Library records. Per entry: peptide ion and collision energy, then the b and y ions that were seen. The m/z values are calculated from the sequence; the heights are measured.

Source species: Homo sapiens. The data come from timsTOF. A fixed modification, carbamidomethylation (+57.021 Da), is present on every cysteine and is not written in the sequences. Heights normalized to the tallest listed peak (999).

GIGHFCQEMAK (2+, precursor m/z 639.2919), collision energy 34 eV
218.150: 240 = y2
228.134: 807 = b3
349.190: 999 = y3
365.193: 575 = b4
478.233: 370 = y4
512.262: 732 = b5
606.292: 650 = y5
766.322: 924 = y6
800.351: 568 = b7
913.391: 424 = y7
929.393: 588 = b8
1050.450: 287 = y8
1060.434: 267 = b9
1107.471: 376 = y9
1131.471: 226 = b10

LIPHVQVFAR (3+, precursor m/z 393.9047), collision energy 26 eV
227.175: 247 = b2
393.224: 648 = y3
428.743: 588 = y7^2+
461.287: 374 = b4
477.269: 364 = y8^2+
492.293: 207 = y4
620.352: 999 = y5
688.414: 441 = b6
719.420: 531 = y6
856.479: 261 = y7
953.532: 177 = y8

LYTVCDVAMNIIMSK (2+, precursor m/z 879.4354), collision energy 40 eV
234.145: 559 = y2
277.155: 315 = b2
365.185: 605 = y3
378.202: 815 = b3
477.271: 424 = b4
478.269: 542 = y4
591.353: 394 = y5
637.301: 276 = b5
705.396: 999 = y6
752.328: 490 = b6
836.437: 365 = y7
851.397: 168 = b7
907.474: 838 = y8
922.434: 368 = b8
1006.542: 457 = y9
1053.474: 335 = b9
1121.569: 467 = y10
1167.517: 299 = b10
1280.601: 276 = b11
1281.600: 398 = y11
1380.668: 309 = y12
1393.685: 194 = b12
1481.716: 174 = y13
1524.726: 128 = b13

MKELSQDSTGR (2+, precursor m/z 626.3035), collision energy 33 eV
232.140: 114 = y2
260.143: 184 = b2
389.185: 219 = b3
420.220: 185 = y4
502.269: 149 = b4
535.247: 210 = y5
589.301: 120 = b5
663.306: 190 = y6
717.360: 157 = b6
750.338: 999 = y7
832.387: 112 = b7
863.422: 120 = y8
992.464: 765 = y9
1020.467: 44 = b9
1077.488: 117 = b10
1120.559: 110 = y10

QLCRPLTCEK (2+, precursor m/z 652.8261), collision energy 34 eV
436.186: 999 = y3
537.234: 323 = y4
558.282: 367 = b4
650.318: 411 = y5
655.334: 507 = b5
747.371: 617 = y6
768.419: 874 = b6
869.466: 411 = b7
1063.502: 742 = y8
1158.539: 264 = b9

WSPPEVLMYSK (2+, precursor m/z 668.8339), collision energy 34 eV
371.171: 991 = b3
397.208: 999 = y3
528.249: 724 = y4
641.333: 575 = y5
740.401: 383 = y6
809.419: 749 = b7
869.444: 233 = y7
966.496: 799 = y8
1063.549: 441 = y9
1150.581: 433 = y10

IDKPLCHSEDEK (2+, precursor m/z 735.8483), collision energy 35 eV
357.213: 583 = b3
391.182: 708 = y3
520.225: 458 = y4
607.257: 402 = y5
727.381: 333 = b6
744.316: 562 = y6
864.440: 645 = b7
904.346: 319 = y7
1017.431: 319 = y8
1080.514: 395 = b9
1114.483: 999 = y9
1195.541: 569 = b10

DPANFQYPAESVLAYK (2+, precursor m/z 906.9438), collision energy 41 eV
310.176: 581 = y2
381.213: 248 = y3
398.167: 600 = b4
494.297: 411 = y4
545.235: 718 = b5
593.366: 509 = y5
673.294: 999 = b6
680.398: 327 = y6
809.440: 398 = y7
836.357: 340 = b7
977.530: 490 = y9
1140.594: 274 = y10
1268.652: 346 = y11
1415.721: 287 = y12
1503.711: 268 = b14
1529.763: 405 = y13
1666.775: 255 = b15